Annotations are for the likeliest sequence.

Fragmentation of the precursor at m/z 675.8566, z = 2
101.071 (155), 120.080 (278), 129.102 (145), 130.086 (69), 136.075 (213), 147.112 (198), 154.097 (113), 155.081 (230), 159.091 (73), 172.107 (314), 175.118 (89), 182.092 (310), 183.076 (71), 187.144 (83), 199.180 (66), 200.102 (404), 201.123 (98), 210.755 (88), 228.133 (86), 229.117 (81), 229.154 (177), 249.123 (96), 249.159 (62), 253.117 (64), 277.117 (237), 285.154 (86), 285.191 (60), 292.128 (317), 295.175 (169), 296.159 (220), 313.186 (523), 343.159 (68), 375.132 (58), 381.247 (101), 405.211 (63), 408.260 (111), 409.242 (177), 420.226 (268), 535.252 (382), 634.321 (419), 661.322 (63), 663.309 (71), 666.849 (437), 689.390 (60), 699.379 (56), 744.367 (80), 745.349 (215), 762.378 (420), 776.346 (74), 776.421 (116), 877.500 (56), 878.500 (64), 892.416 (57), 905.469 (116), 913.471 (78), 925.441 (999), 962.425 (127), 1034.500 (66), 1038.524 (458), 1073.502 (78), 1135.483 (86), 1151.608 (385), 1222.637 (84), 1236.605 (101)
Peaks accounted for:
147.112	y1
420.226	y3
535.252	y4
634.321	y5
762.378	y6
925.441	y7
1038.524	y8
1151.608	y9
1222.637	y10
200.102	b2
313.186	b3
129.102	y1-H2O
130.086	y1-NH3
744.367	y6-H2O
745.349	y6-NH3
182.092	b2-H2O
183.076	b2-NH3
295.175	b3-H2O
296.159	b3-NH3
408.260	b4-H2O
409.242	b4-NH3
699.379	b6-H2O
913.471	b8-H2O
1073.502	b9-H2O
101.071	a1
172.107	a2
285.191	a3
666.849	precursor-H2O++
228.133	int QV
292.128	int YQ
343.159	int QVD
375.132	int VDC[+57.0215]
405.211	int LYQ
136.075	immonium Y
Leading candidate: QALLYQVDC[+57.0215]LK
Est. probability: 99%
Modified residues: carbamidomethylation on C9
Mass error: -2.0 ppm
Intensity explained: 72%
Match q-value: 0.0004
Precursor neutral mass: 1349.699 Da
Residues whose order the peaks leave open: C9-L10

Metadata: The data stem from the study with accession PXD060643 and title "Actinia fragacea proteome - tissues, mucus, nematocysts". The sample was obtained from Actinia fragacea. Sample conditions: extract: SDT buffer protein extract, trypsin digest. Enzymatic digestion was performed using trypsin. Instrument = Q Exactive HF; fragmentation = HCD.